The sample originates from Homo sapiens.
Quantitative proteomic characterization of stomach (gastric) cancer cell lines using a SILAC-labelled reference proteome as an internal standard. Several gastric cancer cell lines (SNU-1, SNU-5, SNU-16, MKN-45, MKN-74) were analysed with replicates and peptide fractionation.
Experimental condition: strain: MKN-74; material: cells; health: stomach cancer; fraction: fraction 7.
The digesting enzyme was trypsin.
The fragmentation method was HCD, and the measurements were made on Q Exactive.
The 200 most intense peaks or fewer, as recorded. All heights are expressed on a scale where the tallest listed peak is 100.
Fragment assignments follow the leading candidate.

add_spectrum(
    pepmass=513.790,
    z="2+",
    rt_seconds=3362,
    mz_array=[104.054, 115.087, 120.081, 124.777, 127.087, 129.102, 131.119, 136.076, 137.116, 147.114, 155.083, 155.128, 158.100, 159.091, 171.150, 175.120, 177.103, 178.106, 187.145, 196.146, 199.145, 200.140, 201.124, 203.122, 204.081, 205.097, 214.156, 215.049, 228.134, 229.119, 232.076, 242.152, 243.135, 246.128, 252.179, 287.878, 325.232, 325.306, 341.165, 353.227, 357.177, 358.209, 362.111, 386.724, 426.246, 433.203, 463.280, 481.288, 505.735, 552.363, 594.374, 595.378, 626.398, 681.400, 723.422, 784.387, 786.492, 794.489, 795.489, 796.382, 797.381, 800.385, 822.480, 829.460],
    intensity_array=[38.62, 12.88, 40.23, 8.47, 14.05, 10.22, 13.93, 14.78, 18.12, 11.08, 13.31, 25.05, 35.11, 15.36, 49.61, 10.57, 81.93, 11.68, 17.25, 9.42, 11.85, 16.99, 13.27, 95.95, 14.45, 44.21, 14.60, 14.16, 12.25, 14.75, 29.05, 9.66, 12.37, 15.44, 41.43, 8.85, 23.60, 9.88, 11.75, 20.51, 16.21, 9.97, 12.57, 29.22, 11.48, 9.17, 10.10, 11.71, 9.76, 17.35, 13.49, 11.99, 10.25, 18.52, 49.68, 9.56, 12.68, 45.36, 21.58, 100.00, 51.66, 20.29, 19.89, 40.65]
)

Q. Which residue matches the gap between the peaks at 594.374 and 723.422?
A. Delta = 129.048; match: glutamate (E) (residue mass 129.043).

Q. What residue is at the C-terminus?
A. The residue is lysine (K).

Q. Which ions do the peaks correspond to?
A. 155.13 is y1 | 252.18 is y2 | 353.23 is y3 | 481.29 is y4 | 594.37 is y5 | 723.42 is y6 | 822.48 is y7 | 205.10 is b2 | 433.20 is b4 | 137.12 is y1-H2O | 463.28 is y4-H2O | 177.10 is a2 | 120.08 is imm F | 178.11 is a2 iso1

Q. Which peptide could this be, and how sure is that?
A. GFVEIQTPK[Label:13C(6)15N(2)] [very strong]